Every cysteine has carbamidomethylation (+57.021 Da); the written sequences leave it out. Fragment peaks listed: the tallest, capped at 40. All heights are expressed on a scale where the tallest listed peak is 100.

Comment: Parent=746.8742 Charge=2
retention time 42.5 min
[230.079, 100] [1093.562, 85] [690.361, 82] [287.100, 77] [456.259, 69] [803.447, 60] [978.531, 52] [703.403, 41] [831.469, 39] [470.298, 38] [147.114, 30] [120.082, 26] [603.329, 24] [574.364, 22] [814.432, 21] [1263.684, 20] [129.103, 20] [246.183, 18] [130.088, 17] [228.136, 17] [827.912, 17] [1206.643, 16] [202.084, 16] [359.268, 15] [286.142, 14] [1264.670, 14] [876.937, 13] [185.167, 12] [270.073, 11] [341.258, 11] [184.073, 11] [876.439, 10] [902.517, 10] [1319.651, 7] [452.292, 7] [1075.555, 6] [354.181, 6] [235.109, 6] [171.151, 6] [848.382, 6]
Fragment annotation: 147.114 (y1), 246.183 (y2), 359.268 (y3), 574.364 (y5), 703.403 (y6), 831.469 (y7), 978.531 (y8), 1093.562 (y9), 1206.643 (y10), 230.079 (b2), 287.100 (b3), 129.103 (y1-H2O), 130.088 (y1-NH3), 341.258 (y3-H2O), 470.298 (y4-NH3), 814.432 (y7-NH3), 1075.555 (y9-H2O), 270.073 (b3-NH3), 202.084 (a2), 286.142 (internal-DGL), 120.082 (immonium F)
ID: NDGLDFQESQLVK
Reliability: 0.99
Formula: C64H101N17O24 | Calculated monoisotopic mass: 1491.7205 Da | Matched intensity: 63% | Bond coverage: 10 of 12 | Protein's organism: Homo sapiens

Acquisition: Biological source: Homo sapiens. Note that fragmentation was by HCD.